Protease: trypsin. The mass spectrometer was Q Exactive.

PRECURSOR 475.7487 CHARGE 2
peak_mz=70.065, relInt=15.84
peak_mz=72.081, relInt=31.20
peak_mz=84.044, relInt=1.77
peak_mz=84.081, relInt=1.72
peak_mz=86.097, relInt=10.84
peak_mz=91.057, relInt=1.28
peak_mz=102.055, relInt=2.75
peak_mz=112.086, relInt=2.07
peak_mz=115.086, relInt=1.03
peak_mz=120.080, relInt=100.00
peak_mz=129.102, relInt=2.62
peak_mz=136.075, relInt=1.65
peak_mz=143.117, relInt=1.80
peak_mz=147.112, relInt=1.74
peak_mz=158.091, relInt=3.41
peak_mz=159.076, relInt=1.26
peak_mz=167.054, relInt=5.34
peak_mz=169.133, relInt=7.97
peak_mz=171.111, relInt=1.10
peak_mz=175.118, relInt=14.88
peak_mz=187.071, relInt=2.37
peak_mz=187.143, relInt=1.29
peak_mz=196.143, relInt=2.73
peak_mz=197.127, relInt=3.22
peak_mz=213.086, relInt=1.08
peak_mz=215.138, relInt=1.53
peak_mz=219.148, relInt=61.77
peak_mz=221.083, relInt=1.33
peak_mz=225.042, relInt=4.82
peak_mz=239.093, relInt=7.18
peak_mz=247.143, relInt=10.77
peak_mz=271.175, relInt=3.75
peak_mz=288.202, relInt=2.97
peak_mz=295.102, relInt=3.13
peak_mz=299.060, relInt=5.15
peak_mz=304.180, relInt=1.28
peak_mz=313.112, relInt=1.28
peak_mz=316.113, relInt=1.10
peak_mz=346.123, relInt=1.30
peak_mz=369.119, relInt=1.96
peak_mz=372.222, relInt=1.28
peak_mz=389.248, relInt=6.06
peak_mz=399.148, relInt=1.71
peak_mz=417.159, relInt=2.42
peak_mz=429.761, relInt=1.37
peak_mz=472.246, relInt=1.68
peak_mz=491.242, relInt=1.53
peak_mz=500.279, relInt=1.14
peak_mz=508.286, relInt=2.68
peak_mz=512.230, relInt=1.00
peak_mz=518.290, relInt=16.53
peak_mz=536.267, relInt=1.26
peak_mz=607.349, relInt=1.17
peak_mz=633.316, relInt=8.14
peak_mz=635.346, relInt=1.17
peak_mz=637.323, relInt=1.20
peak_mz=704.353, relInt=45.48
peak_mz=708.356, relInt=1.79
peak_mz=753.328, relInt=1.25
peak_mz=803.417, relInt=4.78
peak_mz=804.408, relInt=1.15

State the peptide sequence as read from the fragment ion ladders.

Precursor at m/z 475.7487 and 2+, hence neutral mass 949.483 Da.

y fragments, read from the C-terminus, starting with one water and one proton (19.018):
y1 175.118: +156.100 = R
y2 288.202: +113.084 = L/I
y3 389.248: +101.046 = T
y4 518.290: +129.042 = E
y5 633.316: +115.026 = D
y6 704.353: +71.037 = A
y7 803.417: +99.064 = V
The last y ion falls 147.07 short of MH+, which corresponds to F

The peptide comes out as FVADETLR, calculated mass 949.487 Da. These steps cannot tell L from I.

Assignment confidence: very strong, 99%
Fragment assignments: 120.080 -> imm F, 219.148 -> a2, 704.353 -> y6, 72.081 -> imm V, 518.290 -> y4, 175.118 -> y1, 86.097 -> imm L/I, 247.143 -> b2, 633.316 -> y5, 389.248 -> y3, 803.417 -> y7, 271.175 -> y2-NH3, 158.091 -> y1-NH3, 197.127 -> internal TL-H2O, 288.202 -> y2, 102.055 -> imm E, 417.159 -> internal ADET, 187.071 -> internal AD, 112.086 -> imm R-NH3, 143.117 -> internal VA-CO, 84.044 -> imm E-H2O, 215.138 -> internal TL, 346.123 -> internal DET, 187.143 -> internal TL-CO, 372.222 -> y3-NH3, 159.076 -> internal AD-CO, 500.279 -> y4-H2O, 171.111 -> internal VA, 316.113 -> internal ADE